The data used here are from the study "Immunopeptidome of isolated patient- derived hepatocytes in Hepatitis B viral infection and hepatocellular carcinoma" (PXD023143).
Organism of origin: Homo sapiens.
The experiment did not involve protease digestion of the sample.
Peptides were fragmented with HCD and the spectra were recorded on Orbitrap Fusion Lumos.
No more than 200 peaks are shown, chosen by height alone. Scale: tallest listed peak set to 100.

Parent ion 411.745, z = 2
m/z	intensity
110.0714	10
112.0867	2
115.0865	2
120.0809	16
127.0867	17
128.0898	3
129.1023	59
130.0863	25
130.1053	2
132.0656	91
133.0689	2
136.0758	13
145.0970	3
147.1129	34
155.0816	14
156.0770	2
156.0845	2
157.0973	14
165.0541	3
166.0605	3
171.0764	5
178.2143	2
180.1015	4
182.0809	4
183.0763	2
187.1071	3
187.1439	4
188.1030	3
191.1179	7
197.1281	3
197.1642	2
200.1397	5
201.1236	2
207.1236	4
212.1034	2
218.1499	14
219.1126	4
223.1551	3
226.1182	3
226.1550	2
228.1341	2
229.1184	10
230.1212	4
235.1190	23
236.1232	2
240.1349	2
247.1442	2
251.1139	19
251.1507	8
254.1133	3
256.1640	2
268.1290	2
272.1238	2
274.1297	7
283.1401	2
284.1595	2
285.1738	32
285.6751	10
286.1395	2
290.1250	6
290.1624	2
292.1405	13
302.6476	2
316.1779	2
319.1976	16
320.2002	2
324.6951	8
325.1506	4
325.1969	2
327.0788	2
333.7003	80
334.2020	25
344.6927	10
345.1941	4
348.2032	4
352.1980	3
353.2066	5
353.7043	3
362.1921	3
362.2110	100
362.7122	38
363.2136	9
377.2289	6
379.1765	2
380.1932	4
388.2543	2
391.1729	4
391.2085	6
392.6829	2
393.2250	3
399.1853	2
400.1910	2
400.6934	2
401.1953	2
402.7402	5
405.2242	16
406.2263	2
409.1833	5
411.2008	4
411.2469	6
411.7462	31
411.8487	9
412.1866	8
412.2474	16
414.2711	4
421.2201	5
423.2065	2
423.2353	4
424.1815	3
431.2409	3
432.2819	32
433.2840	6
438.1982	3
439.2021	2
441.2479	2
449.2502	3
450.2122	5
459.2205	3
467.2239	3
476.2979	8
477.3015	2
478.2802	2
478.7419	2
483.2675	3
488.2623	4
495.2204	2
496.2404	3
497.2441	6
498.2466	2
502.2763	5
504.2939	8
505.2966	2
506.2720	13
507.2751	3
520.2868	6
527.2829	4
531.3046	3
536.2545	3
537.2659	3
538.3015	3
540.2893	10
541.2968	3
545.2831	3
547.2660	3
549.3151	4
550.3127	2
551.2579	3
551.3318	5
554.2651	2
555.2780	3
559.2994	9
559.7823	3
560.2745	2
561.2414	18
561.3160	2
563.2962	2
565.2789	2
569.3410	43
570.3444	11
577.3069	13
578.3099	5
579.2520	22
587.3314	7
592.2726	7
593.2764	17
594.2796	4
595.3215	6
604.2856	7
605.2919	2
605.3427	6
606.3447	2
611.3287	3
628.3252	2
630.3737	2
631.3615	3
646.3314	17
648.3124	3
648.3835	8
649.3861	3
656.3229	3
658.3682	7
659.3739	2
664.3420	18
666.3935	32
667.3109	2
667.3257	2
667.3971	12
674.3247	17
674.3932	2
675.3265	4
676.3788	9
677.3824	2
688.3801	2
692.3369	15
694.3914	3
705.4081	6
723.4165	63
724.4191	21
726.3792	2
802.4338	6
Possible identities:
1. VGPHLTAK (confidence 99%)
Molecular formula: C37H63N11O10; Matched intensity: 58%; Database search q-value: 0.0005; Source protein: Tumor necrosis factor alpha-induced protein 8-like protein 1 (TNFAIP8L1, Q8WVP5); Location: 131-138; Taxon: Homo sapiens
Identified fragments:
- 147.1129: y1
- 218.1499: y2
- 319.1976: y3
- 432.2819: y4
- 569.3410: y5
- 285.1738: y5^2
- 666.3935: y6
- 333.7003: y6^2
- 723.4165: y7
- 362.2110: y7^2
- 157.0973: b2
- 391.2085: b4
- 504.2939: b5
- 605.3427: b6
- 676.3788: b7
- 130.0863: y1-NH3
- 200.1397: y2-H2O
- 201.1236: y2-NH3
- 414.2711: y4-H2O
- 551.3318: y5-H2O
- 648.3835: y6-H2O
- 324.6951: y6-H2O^2
- 705.4081: y7-H2O
- 353.2066: y7-H2O^2
- 587.3314: b6-H2O
- 658.3682: b7-H2O
- 129.1023: a2
- 226.1550: a3
- 363.2136: a4
- 476.2979: a5
- 402.7402: precursor-H2O^2
- 411.7462: precursor^2
- 127.0867: internal GP-CO
- 155.0816: internal GP
- 207.1236: internal PH-CO
- 223.1551: internal HL-CO
- 235.1190: internal PH
- 251.1507: internal HL
- 292.1405: internal GPH
- 348.2032: internal PHL
- 352.1980: internal HLT
- 405.2242: internal GPHL
- 423.2353: internal HLTA
- 449.2502: internal PHLT
- 520.2868: internal PHLTA
- 110.0714: imm. H
- 128.0898: internal GP-CO+i
- 130.1053: a2+i
- 156.0845: internal GP+i
- 236.1232: internal PH+i
- 285.6751: y5^2+i
- 320.2002: y3+i
- 325.1969: y6-H2O^2+i
- 334.2020: y6^2+i
- 362.7122: y7^2+i
- 406.2263: internal GPHL+i
- 412.2474: precursor^2+i
- 433.2840: y4+i
- 477.3015: a5+i
- 505.2966: b5+i
- 570.3444: y5+i
- 606.3447: b6+i
- 649.3861: y6-H2O+i
- 659.3739: b7-H2O+i
- 667.3971: y6+i
- 677.3824: b7+i
- 724.4191: y7+i